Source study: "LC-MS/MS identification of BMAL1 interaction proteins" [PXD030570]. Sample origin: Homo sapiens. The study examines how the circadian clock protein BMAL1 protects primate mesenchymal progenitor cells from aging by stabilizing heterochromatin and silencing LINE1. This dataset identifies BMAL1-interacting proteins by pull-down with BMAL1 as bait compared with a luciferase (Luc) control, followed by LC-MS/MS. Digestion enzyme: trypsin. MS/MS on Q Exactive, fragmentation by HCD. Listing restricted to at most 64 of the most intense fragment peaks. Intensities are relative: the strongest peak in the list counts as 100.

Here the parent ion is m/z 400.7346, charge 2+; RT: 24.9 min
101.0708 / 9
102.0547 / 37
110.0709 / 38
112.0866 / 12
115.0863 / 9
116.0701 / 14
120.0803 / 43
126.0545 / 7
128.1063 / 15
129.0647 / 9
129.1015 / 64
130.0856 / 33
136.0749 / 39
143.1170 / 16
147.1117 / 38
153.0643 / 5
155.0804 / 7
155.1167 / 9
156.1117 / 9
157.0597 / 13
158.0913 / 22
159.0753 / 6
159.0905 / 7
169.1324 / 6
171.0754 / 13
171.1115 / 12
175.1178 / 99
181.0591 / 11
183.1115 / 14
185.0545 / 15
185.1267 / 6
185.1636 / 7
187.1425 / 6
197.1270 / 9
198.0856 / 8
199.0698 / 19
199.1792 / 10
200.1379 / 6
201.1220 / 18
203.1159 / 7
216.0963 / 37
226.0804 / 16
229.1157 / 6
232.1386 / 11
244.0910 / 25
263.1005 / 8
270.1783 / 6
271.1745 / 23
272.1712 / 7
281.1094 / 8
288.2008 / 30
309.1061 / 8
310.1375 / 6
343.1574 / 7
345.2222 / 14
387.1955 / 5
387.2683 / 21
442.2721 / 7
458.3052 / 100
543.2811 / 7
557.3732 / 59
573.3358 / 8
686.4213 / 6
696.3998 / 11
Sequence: NEVAVLR
Estimated probability: 0.99
Modifications: none; Precursor mass error: -0.7 ppm; Cleavages seen: 6 of 6; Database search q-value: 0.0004; Taxon: Homo sapiens; Order not fixed by the main ion series: none
Interpreted peaks: 102.0547 -> imm E, 112.0866 -> imm R-NH3, 158.0913 -> y1-NH3, 175.1178 -> y1, 216.0963 -> a2, 226.0804 -> b2-H2O, 244.0910 -> b2, 270.1783 -> internal-VAV, 271.1745 -> y2-NH3, 288.2008 -> y2, 343.1574 -> b3, 387.2683 -> y3, 458.3052 -> y4, 557.3732 -> y5, 686.4213 -> y6